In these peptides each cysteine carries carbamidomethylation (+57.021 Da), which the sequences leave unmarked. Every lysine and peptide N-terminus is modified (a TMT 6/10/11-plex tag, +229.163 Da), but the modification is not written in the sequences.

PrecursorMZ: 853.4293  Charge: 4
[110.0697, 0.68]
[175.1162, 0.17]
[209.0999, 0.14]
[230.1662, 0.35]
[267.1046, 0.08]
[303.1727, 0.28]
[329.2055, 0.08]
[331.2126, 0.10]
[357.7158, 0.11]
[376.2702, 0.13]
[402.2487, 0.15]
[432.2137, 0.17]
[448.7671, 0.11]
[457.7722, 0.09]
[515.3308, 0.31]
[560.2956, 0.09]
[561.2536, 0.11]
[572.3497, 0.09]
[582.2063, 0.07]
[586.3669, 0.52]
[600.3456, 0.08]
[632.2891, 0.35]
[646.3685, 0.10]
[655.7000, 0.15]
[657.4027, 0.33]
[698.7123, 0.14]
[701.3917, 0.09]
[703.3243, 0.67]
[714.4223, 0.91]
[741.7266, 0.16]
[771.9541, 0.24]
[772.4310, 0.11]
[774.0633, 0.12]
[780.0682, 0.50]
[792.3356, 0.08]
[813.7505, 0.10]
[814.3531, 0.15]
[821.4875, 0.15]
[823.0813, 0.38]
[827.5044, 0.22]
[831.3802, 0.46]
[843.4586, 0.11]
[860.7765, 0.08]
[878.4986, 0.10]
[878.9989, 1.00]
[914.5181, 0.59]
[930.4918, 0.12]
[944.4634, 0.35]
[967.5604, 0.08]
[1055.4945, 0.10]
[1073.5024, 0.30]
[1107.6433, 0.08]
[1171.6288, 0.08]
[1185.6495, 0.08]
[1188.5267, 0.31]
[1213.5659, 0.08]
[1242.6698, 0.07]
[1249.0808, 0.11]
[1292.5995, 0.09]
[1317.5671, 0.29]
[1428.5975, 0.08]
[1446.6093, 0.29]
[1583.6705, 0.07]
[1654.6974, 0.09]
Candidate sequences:
1) TALAAGLSAAEKVDAHEEDELQAAEEQR	0.99
Mods: only the fixed ones | Monoisotopic mass: 3409.7367 Da | Intensity explained: 87% | Cleavages seen: 26 of 27 | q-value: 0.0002 | From protein: Coiled-coil domain-containing protein 93 (Ccdc93, Q7TQK5) | Species: Mus musculus | Stretches of unproven order: A10-E11
Assignments:
110.0697	immonium H
175.1162	y1
209.0999	internal-AH
230.1662	cleaved tag
267.1046	internal-HE
303.1727	y2
331.2126	b1
402.2487	b2
432.2137	y3
515.3308	b3
561.2536	y4
572.3497	internal-KVD
586.3669	b4
632.2891	y5
655.7000	b16+++
657.4027	b5
698.7123	b17+++
701.3917	internal-EKVD
703.3243	y6
714.4223	b6
741.7266	b18+++
771.9541	b12++
780.0682	b19+++
792.3356	y13++
814.3531	y7-NH3
821.4875	b13++
823.0813	b20+++
827.5044	b7
831.3802	y7
860.7765	b21+++
878.9989	b14++
914.5181	b15++
944.4634	y8
967.5604	b9-H2O
1055.4945	y9-H2O
1073.5024	y9
1185.6495	b11
1188.5267	y10
1213.5659	y19++
1249.0808	y20++
1292.5995	y21++
1317.5671	y11
1428.5975	y12-H2O
1446.6093	y12
1583.6705	y13
1654.6974	y14

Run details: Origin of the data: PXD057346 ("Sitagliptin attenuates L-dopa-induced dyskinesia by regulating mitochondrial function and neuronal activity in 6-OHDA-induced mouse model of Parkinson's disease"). The sample under study is from Mus musculus. Sample details: run type: fraction series; material: striatum; mixed conditions: vehicle + L-dopa and sitagliptin + L-dopa; fraction: fraction 11. Digest: trypsin. Acquisition: HCD on Orbitrap Exploris 240.